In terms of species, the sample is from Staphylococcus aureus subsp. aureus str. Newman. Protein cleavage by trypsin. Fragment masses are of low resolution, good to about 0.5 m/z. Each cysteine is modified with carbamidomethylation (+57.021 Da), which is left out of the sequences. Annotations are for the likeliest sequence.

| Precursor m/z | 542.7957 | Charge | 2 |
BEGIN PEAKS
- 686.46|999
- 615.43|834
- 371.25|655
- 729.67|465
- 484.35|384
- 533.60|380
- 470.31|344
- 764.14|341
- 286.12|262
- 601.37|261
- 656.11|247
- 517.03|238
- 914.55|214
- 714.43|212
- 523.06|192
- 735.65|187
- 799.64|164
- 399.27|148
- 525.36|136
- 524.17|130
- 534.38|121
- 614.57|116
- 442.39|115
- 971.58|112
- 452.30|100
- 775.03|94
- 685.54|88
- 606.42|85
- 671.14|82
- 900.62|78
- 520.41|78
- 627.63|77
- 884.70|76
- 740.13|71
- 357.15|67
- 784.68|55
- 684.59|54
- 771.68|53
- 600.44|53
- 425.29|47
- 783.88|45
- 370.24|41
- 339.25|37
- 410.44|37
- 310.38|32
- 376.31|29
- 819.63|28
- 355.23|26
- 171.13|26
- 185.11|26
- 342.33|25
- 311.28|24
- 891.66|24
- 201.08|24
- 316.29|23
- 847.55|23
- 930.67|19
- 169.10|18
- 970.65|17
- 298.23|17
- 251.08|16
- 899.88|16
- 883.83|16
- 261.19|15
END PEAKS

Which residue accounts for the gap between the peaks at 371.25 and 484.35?
Gap of 113.10 observed, consistent with residue mass 113.08 for leucine or isoleucine (L/I).

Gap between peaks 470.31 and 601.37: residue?
The observed gap, 131.06, agrees with the residue mass of methionine (M), 131.04.

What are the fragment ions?
185.11 is y1 +R[+10.0083], 371.25 is y2 +W, 484.35 is y3 +I, 615.43 is y4 +M, 686.46 is y5 +A, 799.64 is y6 +L, 914.55 is y7 +D, 971.58 is y8 +G, 171.13 is b2 +LG, 286.12 is b3 +D, 399.27 is b4 +L, 470.31 is b5 +A, 601.37 is b6 +M, 714.43 is b7 +I, 900.62 is b8 +W, 452.30 is b5-H2O, 533.60 is precursor-H2O++

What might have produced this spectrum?
* LGDLAMIWR[+10.0083] | near certain, 99%